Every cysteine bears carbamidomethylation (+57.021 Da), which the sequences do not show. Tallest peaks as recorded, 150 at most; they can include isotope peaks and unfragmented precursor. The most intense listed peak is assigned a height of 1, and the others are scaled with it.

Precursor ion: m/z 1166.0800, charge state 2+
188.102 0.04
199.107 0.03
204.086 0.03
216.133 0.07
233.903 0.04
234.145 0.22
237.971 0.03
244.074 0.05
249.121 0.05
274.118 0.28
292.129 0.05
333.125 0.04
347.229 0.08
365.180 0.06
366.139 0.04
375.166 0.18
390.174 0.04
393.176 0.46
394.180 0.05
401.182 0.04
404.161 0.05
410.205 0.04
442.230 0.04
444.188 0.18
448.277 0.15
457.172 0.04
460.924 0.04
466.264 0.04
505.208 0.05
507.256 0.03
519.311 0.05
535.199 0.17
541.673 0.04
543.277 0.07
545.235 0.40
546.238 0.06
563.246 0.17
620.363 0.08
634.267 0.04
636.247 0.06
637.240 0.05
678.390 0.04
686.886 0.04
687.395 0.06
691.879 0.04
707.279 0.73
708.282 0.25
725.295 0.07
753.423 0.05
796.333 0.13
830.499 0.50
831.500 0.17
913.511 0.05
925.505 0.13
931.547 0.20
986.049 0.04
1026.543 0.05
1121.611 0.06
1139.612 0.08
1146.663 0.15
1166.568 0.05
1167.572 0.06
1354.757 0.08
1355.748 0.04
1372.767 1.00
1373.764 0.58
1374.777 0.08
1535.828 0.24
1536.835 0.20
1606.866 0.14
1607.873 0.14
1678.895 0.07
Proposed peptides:
#1 [Carbamyl]-TFTCTAAYPESKTPLTATLSK	confident, 99%
Modifications: carbamylation on the N-terminus; Elemental formula: C102H163N25O35S; Precursor mass error: -0.4 ppm; Share of listed intensity explained: 75%; Bonds covered: 13 of 20; Protein: Immunoglobulin heavy constant alpha 1 (IGHA1, P01876); Species: Homo sapiens; Neutral mass: 2330.145 Da; Stretches of unproven order: T1-F2, C4-A6, P9-E10, S11-K12, P14-L15, S20-K21
Ion assignments:
int. TP: 199.107
y2-H2O+: 216.133
y2+: 234.145
int. FT: 249.121
b2-H2O+: 274.118
b2+: 292.129
int. CTA: 333.125
y3+: 347.229
a3+: 365.180
b3-H2O+: 375.166
b3+: 393.176
b3+ 13C: 394.180
int. CTAA: 404.161
int. PESK: 442.230
y4+: 448.277
y5+: 519.311
b4-H2O+: 535.199
int. PESKT: 543.277
y6+: 620.363
b5-H2O+: 636.247
y13++: 686.886
b6-H2O+: 707.279
b6-H2O+ 13C: 708.282
b6+: 725.295
b7+: 796.333
y8+: 830.499
y8+ 13C: 831.500
y9+: 931.547
y11+: 1146.663
y13-H2O+: 1354.757
y13+: 1372.767
y13+ 13C: 1373.764
y13+ 13C2: 1374.777
y14+: 1535.828
y14+ 13C: 1536.835
y15+: 1606.866
y15+ 13C: 1607.873

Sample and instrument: Taxonomy: Homo sapiens. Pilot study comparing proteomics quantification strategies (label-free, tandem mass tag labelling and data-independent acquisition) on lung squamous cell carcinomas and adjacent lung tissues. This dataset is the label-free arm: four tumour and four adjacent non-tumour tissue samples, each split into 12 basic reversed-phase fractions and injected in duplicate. Sample conditions: material: lung tissue; clinical group: lung squamous cell carcinoma tumor; method: label-free LC-MS/MS, Q Exactive, basic reversed-phase fractionation; fraction: bRPLC fraction 01. The peptides result from digestion with trypsin. Fragmentation mode: HCD.